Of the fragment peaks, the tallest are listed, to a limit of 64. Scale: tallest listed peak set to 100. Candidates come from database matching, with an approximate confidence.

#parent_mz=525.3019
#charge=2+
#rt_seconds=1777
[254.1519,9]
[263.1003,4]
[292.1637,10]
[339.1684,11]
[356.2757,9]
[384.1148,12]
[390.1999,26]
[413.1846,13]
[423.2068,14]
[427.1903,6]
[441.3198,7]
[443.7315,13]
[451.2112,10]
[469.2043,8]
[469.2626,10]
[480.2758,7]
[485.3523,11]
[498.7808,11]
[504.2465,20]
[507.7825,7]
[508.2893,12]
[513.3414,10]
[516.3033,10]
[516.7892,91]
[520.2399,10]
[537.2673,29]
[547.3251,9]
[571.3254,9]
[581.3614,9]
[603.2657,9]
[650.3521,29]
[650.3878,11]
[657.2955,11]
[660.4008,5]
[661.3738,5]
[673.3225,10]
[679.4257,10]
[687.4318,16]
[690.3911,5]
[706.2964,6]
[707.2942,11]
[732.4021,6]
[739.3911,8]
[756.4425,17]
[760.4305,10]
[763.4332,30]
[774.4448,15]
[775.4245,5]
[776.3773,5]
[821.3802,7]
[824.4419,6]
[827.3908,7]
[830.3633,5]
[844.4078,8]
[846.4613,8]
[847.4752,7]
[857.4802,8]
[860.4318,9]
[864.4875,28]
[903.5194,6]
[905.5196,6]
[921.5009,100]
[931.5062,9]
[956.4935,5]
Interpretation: KGTLLFNEK [near certain, 99%]
Formula: C48H80N12O14
Monoisotopic mass: 1048.5917 Da
Precursor error: -2.3 ppm
Explained intensity: 52%
Backbone bonds with an ion: 7 of 8
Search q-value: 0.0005
Species: Flavobacterium johnsoniae
Measured neutral mass: 1048.589 Da
Fragment annotation: y8 921.5009 | prec-NH3^2 516.7892 | y6 763.4332 | y4 537.2673 | y5 650.3521 | y7 864.4875 | y3 390.1999 | internal-LFNE 504.2465 | b7-H2O 756.4425 | b7 774.4448 | b8-NH3^2 443.7315 | y4-NH3 520.2399 | b5 513.3414 | prec-H2O^2 516.3033 | y7-H2O 846.4613 | b6 660.4008

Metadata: Sample organism: Flavobacterium johnsoniae. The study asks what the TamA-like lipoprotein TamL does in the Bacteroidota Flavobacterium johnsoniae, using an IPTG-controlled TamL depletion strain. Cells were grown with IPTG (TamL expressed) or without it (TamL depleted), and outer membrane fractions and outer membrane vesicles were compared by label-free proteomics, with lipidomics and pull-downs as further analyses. Recorded for this sample: medium: CYE medium. The protein sample was treated with trypsin for digestion. What were the spectra measured on? timsTOF Pro.